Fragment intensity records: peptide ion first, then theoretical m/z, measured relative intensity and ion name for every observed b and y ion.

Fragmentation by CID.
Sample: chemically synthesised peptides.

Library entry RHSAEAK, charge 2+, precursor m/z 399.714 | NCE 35
<pre>
147.113 : 9 (y(1)),
218.150 : 52 (y(2)),
226.622 : 1 (b(4)^2),
253.134 : 1 (y(5)^2),
291.143 : 3 (b(5)^2),
294.167 : 4 (b(2)),
321.664 : 3 (y(6)^2),
326.662 : 7 (b(6)^2),
347.193 : 1 (y(3)),
381.199 : 6 (b(3)),
418.230 : 1 (y(4)),
452.236 : 5 (b(4)),
505.262 : 3 (y(5)),
581.279 : 100 (b(5)),
642.321 : 4 (y(6)),
652.316 : 29 (b(6))
</pre>

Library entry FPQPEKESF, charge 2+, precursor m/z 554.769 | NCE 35
<pre>
166.086 : 7 (y(1)),
245.128 : 8 (b(2)),
253.118 : 9 (y(2)),
320.153 : 1 (y(5)^2),
364.192 : 3 (b(6)^2),
368.679 : 1 (y(6)^2),
373.187 : 19 (b(3)),
382.161 : 3 (y(3)),
428.714 : 2 (b(7)^2),
432.709 : 4 (y(7)^2),
470.240 : 1 (b(4)),
472.230 : 19 (b(8)^2),
481.235 : 79 (y(8)^2),
510.256 : 8 (y(4)),
599.282 : 7 (b(5)),
639.298 : 2 (y(5)),
727.377 : 6 (b(6)),
736.351 : 100 (y(6)),
856.420 : 6 (b(7)),
864.410 : 9 (y(7)),
943.452 : 10 (b(8)),
961.463 : 4 (y(8))
</pre>

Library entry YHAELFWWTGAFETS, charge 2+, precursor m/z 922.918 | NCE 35
<pre>
301.130 : 2 (b(2)),
336.140 : 2 (y(3)),
372.167 : 2 (b(3)),
474.224 : 1 (b(7)^2),
483.209 : 9 (y(4)),
501.209 : 5 (b(4)),
554.246 : 2 (y(5)),
567.264 : 1 (b(8)^2),
611.267 : 7 (y(6)),
614.293 : 17 (b(5)),
617.788 : 1 (b(9)^2),
646.298 : 1 (b(10)^2),
681.817 : 5 (b(11)^2),
712.315 : 33 (y(7)),
755.351 : 9 (b(12)^2),
761.362 : 100 (b(6)),
819.872 : 55 (b(13)^2),
870.396 : 74 (b(14)^2),
898.394 : 63 (y(8)),
947.441 : 82 (b(7)),
1084.473 : 40 (y(9)),
1133.520 : 56 (b(8)),
1231.542 : 11 (y(10)),
1234.568 : 33 (b(9)),
1291.589 : 7 (b(10)),
1344.626 : 5 (y(11)),
1362.627 : 35 (b(11)),
1473.668 : 1 (y(12)),
1509.695 : 24 (b(12)),
1544.706 : 1 (y(13)),
1638.738 : 14 (b(13))
</pre>

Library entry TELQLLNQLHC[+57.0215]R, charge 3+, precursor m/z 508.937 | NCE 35
<pre>
168.078 : 2 (y(2)^2),
175.119 : 1 (y(1)),
231.098 : 20 (b(2)),
236.608 : 1 (y(3)^2),
293.150 : 1 (y(4)^2),
335.150 : 1 (y(2)),
344.182 : 9 (b(3)),
357.179 : 1 (y(5)^2),
414.201 : 7 (y(6)^2),
470.743 : 16 (y(7)^2),
472.209 : 6 (y(3)),
472.240 : 6 (b(4)),
527.285 : 18 (y(8)^2),
585.293 : 3 (y(4)),
585.324 : 3 (b(5)),
591.314 : 28 (y(9)^2),
595.830 : 1 (b(10)^2),
647.856 : 100 (y(10)^2),
698.408 : 3 (b(6)),
712.377 : 4 (y(11)^2),
713.351 : 1 (y(5)),
812.451 : 1 (b(7)),
827.394 : 1 (y(6)),
940.478 : 1 (y(7)),
940.510 : 1 (b(8)),
1053.562 : 1 (y(8)),
1053.594 : 1 (b(9)),
1181.621 : 1 (y(9))
</pre>

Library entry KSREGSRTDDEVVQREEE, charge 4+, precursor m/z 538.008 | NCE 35
<pre>
167.764 : 1 (b(4)^3),
186.621 : 1 (b(3)^2),
186.771 : 1 (b(5)^3),
251.143 : 1 (b(4)^2),
267.816 : 1 (b(7)^3),
277.103 : 1 (y(2)),
279.653 : 1 (b(5)^2),
323.169 : 1 (b(6)^2),
339.841 : 4 (b(9)^3),
345.656 : 5 (y(5)^2),
378.183 : 8 (b(10)^3),
395.190 : 30 (y(6)^2),
401.220 : 1 (b(7)^2),
406.146 : 2 (y(3)),
421.197 : 12 (b(11)^3),
454.220 : 48 (b(12)^3),
487.243 : 46 (b(13)^3),
501.278 : 19 (b(4)),
509.246 : 6 (y(8)^2),
509.257 : 6 (b(9)^2),
529.929 : 8 (b(14)^3),
550.252 : 1 (y(14)^3),
558.299 : 3 (b(5)),
562.247 : 17 (y(4)),
566.759 : 7 (y(9)^2),
566.771 : 7 (b(10)^2),
581.963 : 15 (b(15)^3),
624.273 : 4 (y(10)^2),
624.977 : 28 (b(16)^3),
631.292 : 42 (b(11)^2),
645.300 : 1 (y(16)^3),
645.331 : 1 (b(6)),
667.991 : 100 (b(17)^3),
674.310 : 14 (y(17)^3),
674.797 : 14 (y(11)^2),
680.826 : 92 (b(12)^2),
690.305 : 58 (y(5)),
730.360 : 20 (b(13)^2),
789.374 : 32 (y(6)),
801.433 : 1 (b(7)),
872.440 : 1 (b(15)^2),
888.442 : 1 (y(7)),
889.395 : 1 (y(15)^2),
967.446 : 1 (y(16)^2),
1001.483 : 1 (b(17)^2),
1017.485 : 1 (y(8)),
1017.507 : 1 (b(9)),
1132.512 : 1 (y(9)),
1132.534 : 1 (b(10))
</pre>

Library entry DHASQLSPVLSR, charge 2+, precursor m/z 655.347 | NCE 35
<pre>
253.093 : 69 (b(2)),
262.151 : 8 (y(2)),
324.130 : 47 (b(3)),
326.656 : 1 (b(6)^2),
370.172 : 1 (b(7)^2),
375.235 : 13 (y(3)),
386.240 : 1 (y(7)^2),
411.162 : 15 (b(4)),
418.698 : 1 (b(8)^2),
450.269 : 1 (y(8)^2),
468.233 : 1 (b(9)^2),
474.303 : 3 (y(4)),
524.775 : 2 (b(10)^2),
529.304 : 1 (y(10)^2),
539.221 : 28 (b(5)),
568.291 : 1 (b(11)^2),
571.356 : 67 (y(5)),
658.388 : 13 (y(6)),
739.337 : 27 (b(7)),
771.472 : 74 (y(7)),
836.390 : 1 (b(8)),
899.531 : 38 (y(8)),
935.458 : 9 (b(9)),
986.563 : 100 (y(9)),
1048.542 : 10 (b(10)),
1057.600 : 93 (y(10)),
1135.574 : 3 (b(11)),
1194.659 : 1 (y(11))
</pre>

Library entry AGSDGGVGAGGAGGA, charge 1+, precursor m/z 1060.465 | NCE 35
<pre>
331.125 : 1 (b(4)),
332.156 : 1 (y(5)),
388.146 : 2 (b(5)),
389.178 : 9 (y(6)),
445.168 : 1 (b(6)),
460.215 : 5 (y(7)),
517.237 : 100 (y(8)),
544.236 : 5 (b(7)),
601.258 : 8 (b(8)),
616.305 : 23 (y(9)),
672.295 : 35 (b(9)),
673.326 : 22 (y(10)),
729.316 : 24 (b(10)),
730.348 : 71 (y(11)),
786.338 : 15 (b(11)),
845.375 : 10 (y(12)),
857.375 : 87 (b(12)),
914.396 : 47 (b(13)),
932.407 : 22 (y(13)),
971.418 : 45 (b(14)),
989.428 : 9 (y(14))
</pre>

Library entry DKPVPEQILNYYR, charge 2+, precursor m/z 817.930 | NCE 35
<pre>
244.129 : 1 (b(2)),
338.182 : 2 (y(2)),
341.182 : 1 (b(3)),
421.232 : 1 (y(6)^2),
440.250 : 8 (b(4)),
454.248 : 1 (b(8)^2),
485.261 : 1 (y(7)^2),
501.246 : 2 (y(3)),
537.303 : 1 (b(5)),
598.309 : 48 (y(9)^2),
615.289 : 6 (y(4)),
647.843 : 1 (y(10)^2),
649.343 : 1 (b(11)^2),
666.346 : 2 (b(6)),
696.370 : 33 (y(11)^2),
728.373 : 8 (y(5)),
760.417 : 42 (y(12)^2),
794.404 : 1 (b(7)),
841.457 : 5 (y(6)),
907.488 : 2 (b(8)),
969.515 : 8 (y(7)),
1020.572 : 2 (b(9)),
1098.558 : 2 (y(8)),
1134.615 : 1 (b(10)),
1195.611 : 100 (y(9)),
1294.679 : 3 (y(10)),
1297.679 : 1 (b(11)),
1391.732 : 26 (y(11)),
1460.742 : 1 (b(12))
</pre>

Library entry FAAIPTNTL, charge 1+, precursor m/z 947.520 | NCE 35
<pre>
290.150 : 1 (b(3)),
347.193 : 1 (y(3)),
403.234 : 1 (b(4)),
448.240 : 1 (y(4)),
500.287 : 1 (b(5)),
545.293 : 100 (y(5)),
601.334 : 2 (b(6)),
658.377 : 8 (y(6)),
715.377 : 3 (b(7)),
729.414 : 3 (y(7)),
800.451 : 1 (y(8)),
816.425 : 10 (b(8))
</pre>

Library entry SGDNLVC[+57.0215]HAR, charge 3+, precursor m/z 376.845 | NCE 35
<pre>
145.061 : 15 (b(2)),
175.119 : 5 (y(1)),
192.111 : 2 (y(3)^2),
246.156 : 3 (y(2)),
260.088 : 10 (b(3)),
272.126 : 32 (y(4)^2),
321.661 : 48 (y(5)^2),
383.215 : 8 (y(3)),
435.224 : 54 (y(7)^2),
442.190 : 7 (b(8)^2),
487.215 : 13 (b(5)),
492.738 : 100 (y(8)^2),
521.248 : 57 (y(9)^2),
543.246 : 20 (y(4)),
586.283 : 2 (b(6)),
642.314 : 7 (y(5)),
755.398 : 1 (y(6)),
869.441 : 1 (y(7))
</pre>

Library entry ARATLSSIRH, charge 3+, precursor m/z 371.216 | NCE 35
<pre>
114.576 : 1 (b(2)^2),
150.095 : 1 (b(3)^2),
156.077 : 69 (y(1)),
200.619 : 8 (b(4)^2),
213.135 : 11 (y(3)^2),
228.146 : 3 (b(2)),
256.651 : 56 (y(4)^2),
257.161 : 56 (b(5)^2),
299.183 : 5 (b(3)),
300.167 : 47 (y(5)^2),
300.677 : 38 (b(6)^2),
312.178 : 37 (y(2)),
344.193 : 25 (b(7)^2),
356.709 : 44 (y(6)^2),
400.230 : 49 (b(4)),
407.233 : 2 (y(7)^2),
425.262 : 51 (y(3)),
442.751 : 14 (y(8)^2),
478.785 : 100 (b(9)^2),
512.294 : 85 (y(4)),
513.314 : 80 (b(5)),
520.802 : 2 (y(9)^2),
599.326 : 40 (y(5)),
600.346 : 31 (b(6)),
687.378 : 8 (b(7)),
712.410 : 1 (y(6)),
800.462 : 1 (b(8)),
813.458 : 1 (y(7)),
884.495 : 1 (y(8))
</pre>

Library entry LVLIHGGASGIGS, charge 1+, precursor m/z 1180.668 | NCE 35
<pre>
420.209 : 1 (y(5)),
439.328 : 1 (b(4)),
491.246 : 1 (y(6)),
548.267 : 7 (y(7)),
576.387 : 17 (b(5)),
605.289 : 6 (y(8)),
633.408 : 8 (b(6)),
690.430 : 6 (b(7)),
742.348 : 38 (y(9)),
761.467 : 22 (b(8)),
848.499 : 16 (b(9)),
855.432 : 10 (y(10)),
905.520 : 24 (b(10)),
968.516 : 14 (y(11)),
1018.604 : 100 (b(11)),
1067.584 : 2 (y(12)),
1075.626 : 53 (b(12))
</pre>

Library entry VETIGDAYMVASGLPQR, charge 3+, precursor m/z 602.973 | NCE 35
<pre>
175.119 : 4 (y(1)),
200.619 : 1 (y(3)^2),
229.118 : 23 (b(2)),
257.161 : 1 (y(4)^2),
285.672 : 1 (y(5)^2),
303.178 : 18 (y(2)),
329.188 : 3 (y(6)^2),
330.166 : 7 (b(3)),
364.706 : 2 (y(7)^2),
400.230 : 16 (y(3)),
414.240 : 5 (y(8)^2),
443.250 : 9 (b(4)),
500.271 : 6 (b(5)),
513.314 : 6 (y(4)),
561.292 : 8 (y(10)^2),
570.336 : 15 (y(5)),
596.811 : 12 (y(11)^2),
615.298 : 12 (b(6)),
654.324 : 4 (y(12)^2),
657.368 : 9 (y(6)),
682.835 : 43 (y(13)^2),
686.336 : 8 (b(7)),
728.405 : 13 (y(7)),
739.377 : 18 (y(14)^2),
789.901 : 100 (y(15)^2),
827.473 : 29 (y(8)),
849.399 : 5 (b(8)),
854.422 : 5 (y(16)^2),
958.514 : 4 (y(9)),
980.439 : 6 (b(9)),
1079.508 : 1 (b(10)),
1121.577 : 1 (y(10)),
1150.545 : 1 (b(11)),
1192.614 : 1 (y(11)),
1237.577 : 1 (b(12)),
1294.598 : 1 (b(13)),
1364.663 : 1 (y(13)),
1407.682 : 1 (b(14)),
1578.794 : 1 (y(15))
</pre>